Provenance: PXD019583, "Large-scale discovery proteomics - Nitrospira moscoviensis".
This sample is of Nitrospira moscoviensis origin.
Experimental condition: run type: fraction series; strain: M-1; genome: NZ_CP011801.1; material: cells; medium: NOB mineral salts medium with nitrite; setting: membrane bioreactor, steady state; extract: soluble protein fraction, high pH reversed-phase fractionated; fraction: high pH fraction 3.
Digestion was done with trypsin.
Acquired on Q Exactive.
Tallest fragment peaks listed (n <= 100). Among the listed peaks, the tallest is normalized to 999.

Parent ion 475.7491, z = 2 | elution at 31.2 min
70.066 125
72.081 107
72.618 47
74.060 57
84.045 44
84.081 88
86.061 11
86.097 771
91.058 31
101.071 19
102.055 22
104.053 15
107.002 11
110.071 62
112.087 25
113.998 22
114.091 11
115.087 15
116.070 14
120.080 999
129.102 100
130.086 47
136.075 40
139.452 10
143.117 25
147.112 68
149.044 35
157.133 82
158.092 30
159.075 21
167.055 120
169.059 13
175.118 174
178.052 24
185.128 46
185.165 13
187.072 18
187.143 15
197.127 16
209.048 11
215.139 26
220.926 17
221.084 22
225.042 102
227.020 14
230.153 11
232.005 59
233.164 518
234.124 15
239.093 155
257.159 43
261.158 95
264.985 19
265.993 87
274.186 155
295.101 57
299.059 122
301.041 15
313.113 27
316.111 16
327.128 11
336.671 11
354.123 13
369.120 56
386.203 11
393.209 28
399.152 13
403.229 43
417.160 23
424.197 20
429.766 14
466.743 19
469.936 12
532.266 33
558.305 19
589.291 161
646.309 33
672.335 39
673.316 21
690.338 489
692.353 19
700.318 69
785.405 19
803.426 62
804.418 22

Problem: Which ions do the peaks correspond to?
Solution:
- 175.12: y1
- 274.19: y2
- 403.23: y3
- 532.27: y4
- 589.29: y5
- 690.34: y6
- 803.43: y7
- 261.16: b2
- 158.09: y1-NH3
- 257.16: y2-NH3
- 386.20: y3-NH3
- 673.32: y6-NH3
- 336.67: y6-H2O^2
- 785.41: y7-H2O
- 393.21: y7-H2O^2
- 233.16: a2
- 466.74: p-H2O^2
- 159.08: int. TG
- 169.06: int. GE-H2O
- 187.07: int. GE
- 187.14: int. LT-CO
- 197.13: int. LT-H2O
- 215.14: int. LT
- 316.11: int. GEE
- 417.16: int. TGEE
- 72.08: V immonium
- 74.06: T immonium
- 84.05: E-H2O immonium
- 86.10: L/I immonium
- 102.06: E immonium
- 112.09: R-NH3 immonium
- 120.08: F immonium

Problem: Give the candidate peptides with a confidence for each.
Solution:
1. FLTGEEVR: secure, 99%

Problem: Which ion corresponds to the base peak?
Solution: m/z 120.080 is F immonium: the immonium ion of phenylalanine.